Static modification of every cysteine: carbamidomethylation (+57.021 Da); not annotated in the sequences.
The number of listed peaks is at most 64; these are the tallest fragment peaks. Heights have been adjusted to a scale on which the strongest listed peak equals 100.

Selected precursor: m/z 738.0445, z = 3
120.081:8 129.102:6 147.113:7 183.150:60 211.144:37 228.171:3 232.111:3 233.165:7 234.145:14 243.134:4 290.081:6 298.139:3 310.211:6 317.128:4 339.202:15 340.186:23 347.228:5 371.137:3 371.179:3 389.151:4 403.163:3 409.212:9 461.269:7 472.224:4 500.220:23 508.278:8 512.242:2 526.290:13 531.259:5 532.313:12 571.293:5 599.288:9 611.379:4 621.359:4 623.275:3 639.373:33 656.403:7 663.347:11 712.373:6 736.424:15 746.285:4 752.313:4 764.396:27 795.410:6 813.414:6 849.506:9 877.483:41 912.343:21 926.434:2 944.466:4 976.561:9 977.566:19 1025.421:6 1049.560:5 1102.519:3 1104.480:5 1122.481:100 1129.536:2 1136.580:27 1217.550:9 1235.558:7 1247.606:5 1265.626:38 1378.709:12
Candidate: PIVSELPLQIPLCEMDTEK
Conf.: 99%
Not ruled out: none in contention
Modified residues: only the fixed ones; Chemical formula: C97H162N22O32S2; Share of listed intensity explained: 59%; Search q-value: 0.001; From protein: WD repeat and HMG-box DNA-binding protein 1 (LOC113502160, A0A7E5WFA3); Position in protein: 657-675; Taxon: Trichoplusia ni; Measured neutral mass: 2211.112 Da; Order not shown by the fragments: P1-I2, S4-E5, M15-E18
Identified fragments: y1+ at 147.113, y5+ at 623.275, y6+ at 752.313, y7+ at 912.343, y8+ at 1025.421, y9+ at 1122.481, y10+ at 1235.558, b2+ at 211.144, b3+ at 310.211, b5+ at 526.290, b6+ at 639.373, b7+ at 736.424, b8+ at 849.506, b9+ at 977.566, y1-H2O+ at 129.102, y9-H2O+ at 1104.480, y10-H2O+ at 1217.550, b5-H2O+ at 508.278, b6-H2O+ at 621.359, a2+ at 183.150, a6+ at 611.379, int. EL at 243.134, int. CE at 290.081, int. PLQ at 339.202, int. ELP at 340.186, int. LCE at 403.163, int. PLCE at 500.220, int. PLCEMD at 746.285

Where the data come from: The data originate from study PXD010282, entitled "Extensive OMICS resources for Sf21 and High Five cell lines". Species in the dataset: Spodoptera frugiperda and Trichoplusia ni. Enzyme: trypsin. The peak lists were processed by MaxQuant, which moves fragments of known charge to their 1+ m/z.